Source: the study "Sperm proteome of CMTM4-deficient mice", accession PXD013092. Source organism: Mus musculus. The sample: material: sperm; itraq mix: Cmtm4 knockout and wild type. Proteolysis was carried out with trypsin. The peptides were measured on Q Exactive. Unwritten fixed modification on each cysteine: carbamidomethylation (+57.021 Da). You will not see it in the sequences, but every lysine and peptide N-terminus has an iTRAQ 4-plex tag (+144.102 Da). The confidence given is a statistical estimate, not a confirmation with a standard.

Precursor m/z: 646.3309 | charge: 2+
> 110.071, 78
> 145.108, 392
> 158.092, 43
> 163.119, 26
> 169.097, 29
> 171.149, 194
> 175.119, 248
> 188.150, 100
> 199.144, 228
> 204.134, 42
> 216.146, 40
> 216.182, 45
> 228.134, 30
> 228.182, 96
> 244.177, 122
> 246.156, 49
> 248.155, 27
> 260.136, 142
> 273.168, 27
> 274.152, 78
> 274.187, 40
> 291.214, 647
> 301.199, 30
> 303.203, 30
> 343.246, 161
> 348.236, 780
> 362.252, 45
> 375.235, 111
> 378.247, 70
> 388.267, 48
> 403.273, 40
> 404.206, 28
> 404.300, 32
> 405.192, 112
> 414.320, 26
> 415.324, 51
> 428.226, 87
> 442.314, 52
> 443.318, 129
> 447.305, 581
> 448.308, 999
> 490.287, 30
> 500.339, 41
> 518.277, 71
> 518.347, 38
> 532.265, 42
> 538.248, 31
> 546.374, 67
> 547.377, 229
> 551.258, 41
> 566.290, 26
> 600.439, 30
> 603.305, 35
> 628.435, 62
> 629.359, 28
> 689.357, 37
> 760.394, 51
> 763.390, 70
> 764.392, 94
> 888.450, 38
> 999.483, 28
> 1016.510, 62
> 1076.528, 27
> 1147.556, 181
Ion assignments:
175.119	y1
274.187	y2
375.235	y3
689.357	y6
760.394	y7
888.450	y8
1016.510	y9
404.206	b2
532.265	b3
603.305	b4
158.092	y1-NH3
999.483	y9-NH3
248.155	a1
145.108	whole tag
Proposed peptide: MQQAAQDTVR, probability 90%
PTMs: only the fixed ones; Formula: C49[13C]3H90N17[15N]O18S; Calculated mass: 1290.6472 Da; Precursor error: +0.0 ppm; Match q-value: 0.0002; Protein's organism: Mus musculus; Precursor neutral mass: 1290.647 Da; Order taken from the database: A5-D7